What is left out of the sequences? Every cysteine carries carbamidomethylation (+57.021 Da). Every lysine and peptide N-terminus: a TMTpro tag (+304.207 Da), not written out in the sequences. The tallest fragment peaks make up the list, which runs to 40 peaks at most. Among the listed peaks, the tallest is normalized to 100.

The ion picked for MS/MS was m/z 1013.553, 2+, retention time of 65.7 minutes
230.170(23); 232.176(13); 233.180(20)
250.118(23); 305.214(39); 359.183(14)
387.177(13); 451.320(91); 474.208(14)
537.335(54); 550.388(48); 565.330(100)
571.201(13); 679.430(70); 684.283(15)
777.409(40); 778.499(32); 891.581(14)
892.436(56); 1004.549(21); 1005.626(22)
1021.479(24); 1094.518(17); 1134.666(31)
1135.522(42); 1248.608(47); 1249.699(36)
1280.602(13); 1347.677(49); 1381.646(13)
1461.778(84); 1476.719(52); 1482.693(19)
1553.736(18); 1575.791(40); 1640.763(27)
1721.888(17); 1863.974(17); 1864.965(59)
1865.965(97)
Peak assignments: 451.320 -> y1 +K | 550.388 -> y2 +V | 679.430 -> y3 +E | 778.499 -> y4 +V | 891.581 -> y5 +L | 1005.626 -> y6 +N | 1134.666 -> y7 +E | 1249.699 -> y8 +D | 1461.778 -> y10 +PD | 565.330 -> b2 +PY | 777.409 -> b4 +PD | 892.436 -> b5 +D | 1021.479 -> b6 +E | 1135.522 -> b7 +N | 1248.608 -> b8 +L | 1347.677 -> b9 +V | 1476.719 -> b10 +E | 1575.791 -> b11 +V | 537.335 -> a2 | 1004.549 -> parent-H2O++ | 571.201 -> int. PDDEN | 684.283 -> int. PDDENL | 305.214 -> intact tag
Proposed peptide: PYPDDENLVEVK - 99%
Modified residues: only the fixed ones | Theoretical neutral mass: 2025.0916 Da | Intensity explained: 71% | Backbone bonds with an ion: 9 of 11 | Precursor neutral mass: 2025.091 Da | Order not shown by the fragments: P1-Y2, P3-D4

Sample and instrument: Derived from Mus musculus. Experimental condition: extract: streptavidin-enriched biotinylated proteins; fraction: fraction 3. enzyme=trypsin. Fragmentation method: HCD.